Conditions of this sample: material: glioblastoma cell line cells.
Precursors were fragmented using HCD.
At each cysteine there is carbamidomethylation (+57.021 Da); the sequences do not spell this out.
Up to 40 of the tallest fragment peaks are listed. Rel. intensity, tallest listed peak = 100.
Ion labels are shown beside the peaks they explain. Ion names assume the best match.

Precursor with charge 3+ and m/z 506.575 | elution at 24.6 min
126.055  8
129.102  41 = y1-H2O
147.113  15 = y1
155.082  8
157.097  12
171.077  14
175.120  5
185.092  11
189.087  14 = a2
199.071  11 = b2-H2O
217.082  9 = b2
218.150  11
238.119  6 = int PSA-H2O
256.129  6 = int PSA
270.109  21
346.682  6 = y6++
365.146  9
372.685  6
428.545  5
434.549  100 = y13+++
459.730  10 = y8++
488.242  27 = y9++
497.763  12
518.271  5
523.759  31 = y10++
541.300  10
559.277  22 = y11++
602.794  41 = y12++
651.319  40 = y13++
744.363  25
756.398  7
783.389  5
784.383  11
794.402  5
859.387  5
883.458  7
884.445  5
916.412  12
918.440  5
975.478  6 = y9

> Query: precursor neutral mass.
Evaluating 3 × (m/z − 1.00728) gives 1516.703 Da.

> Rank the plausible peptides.
1. ESPSAAGPEDKSQSK - 0.99
Probably co-isolated: KVDQPPEAK [z=2] - 218.150 [y2]; 541.300 [y5]; 784.383 [y7]; 794.402 [b7]; 883.458 [y8]